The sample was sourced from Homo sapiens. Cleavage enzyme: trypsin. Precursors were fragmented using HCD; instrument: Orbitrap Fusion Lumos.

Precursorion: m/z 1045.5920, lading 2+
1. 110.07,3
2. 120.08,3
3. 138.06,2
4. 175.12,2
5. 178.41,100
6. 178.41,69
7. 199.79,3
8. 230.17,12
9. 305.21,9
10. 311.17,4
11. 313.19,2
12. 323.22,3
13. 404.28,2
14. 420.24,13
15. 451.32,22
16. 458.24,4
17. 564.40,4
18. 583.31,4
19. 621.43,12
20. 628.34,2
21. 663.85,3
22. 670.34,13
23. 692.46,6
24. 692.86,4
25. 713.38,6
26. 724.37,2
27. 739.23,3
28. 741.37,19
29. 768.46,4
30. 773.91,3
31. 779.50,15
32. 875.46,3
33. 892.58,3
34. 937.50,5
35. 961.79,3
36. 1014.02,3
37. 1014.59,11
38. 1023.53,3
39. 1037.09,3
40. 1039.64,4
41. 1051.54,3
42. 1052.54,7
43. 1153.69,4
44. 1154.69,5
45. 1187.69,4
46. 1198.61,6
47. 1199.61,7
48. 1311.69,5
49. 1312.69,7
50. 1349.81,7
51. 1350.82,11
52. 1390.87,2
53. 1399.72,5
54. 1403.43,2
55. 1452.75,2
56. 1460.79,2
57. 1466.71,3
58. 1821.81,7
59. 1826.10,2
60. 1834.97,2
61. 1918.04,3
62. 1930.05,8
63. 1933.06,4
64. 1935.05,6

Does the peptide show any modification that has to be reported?
Yes, the following: a TMTpro tag on the N-terminus and a TMTpro tag on K14.

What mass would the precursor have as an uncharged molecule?
The calculation (m/z − 1.00728) × 2 returns 2089.169 Da.

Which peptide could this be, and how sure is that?
  [TMTpro]-DYSAPVNFISAGLK[TMTpro] | very high

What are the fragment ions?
{"451.32": "y1", "741.37": "b4", "779.50": "y5", "420.24": "b1", "670.34": "b3", "621.43": "y3", "1350.82": "y10 iso1", "305.21": "cleaved tag", "1199.61": "b8 iso1", "1312.69": "b9 iso1", "1349.81": "y10", "713.38": "a4", "692.46": "y4", "1198.61": "b8", "937.50": "b6", "1154.69": "y8 iso1", "1311.69": "b9", "564.40": "y2", "583.31": "b2", "1039.64": "y7", "458.24": "int PVNF", "311.17": "int PVN", "1153.69": "y8", "1051.54": "b7", "1037.09": "prec-NH3++", "892.58": "y6", "120.08": "imm(F)"}

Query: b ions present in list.
b1, b2, b3, b4, b6, b7, b8 and b9.

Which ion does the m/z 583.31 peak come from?
The ion observed at m/z 583.31 is b2. It represents the first 2 residues (DY), charge 1+.